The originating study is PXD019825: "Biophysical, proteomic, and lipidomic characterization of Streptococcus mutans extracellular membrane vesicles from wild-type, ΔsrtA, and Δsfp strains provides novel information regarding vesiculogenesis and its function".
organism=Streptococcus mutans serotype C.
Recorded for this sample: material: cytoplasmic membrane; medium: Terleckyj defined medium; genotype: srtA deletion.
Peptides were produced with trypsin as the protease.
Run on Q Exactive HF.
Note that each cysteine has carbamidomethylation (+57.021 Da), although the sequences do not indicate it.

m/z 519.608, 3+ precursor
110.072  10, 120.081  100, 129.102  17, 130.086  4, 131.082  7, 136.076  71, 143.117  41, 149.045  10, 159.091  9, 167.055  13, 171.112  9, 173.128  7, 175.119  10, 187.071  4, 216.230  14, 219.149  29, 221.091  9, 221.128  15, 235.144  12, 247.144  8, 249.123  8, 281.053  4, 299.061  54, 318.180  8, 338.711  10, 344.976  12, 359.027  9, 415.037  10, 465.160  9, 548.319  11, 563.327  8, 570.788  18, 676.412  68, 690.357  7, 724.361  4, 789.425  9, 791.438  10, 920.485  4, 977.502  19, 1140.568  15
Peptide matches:
1) GLFVYGEDPYLRK (99%)
Modified residues: none | Share of listed intensity explained: 65% | Backbone bonds with an ion: 7 of 12
What each peak is: 120.081 = F immonium, 129.102 = y1-H2O, 130.086 = y1-NH3, 136.076 = Y immonium, 143.117 = a2, 171.112 = b2, 187.071 = int. GE, 219.149 = int. FV-CO, 221.091 = int. YG, 247.144 = int. FV, 318.180 = b3, 338.711 = y5²⁺, 465.160 = int. YGED, 570.788 = y9²⁺, 676.412 = y5, 791.438 = y6, 920.485 = y7, 977.502 = y8, 1140.568 = y9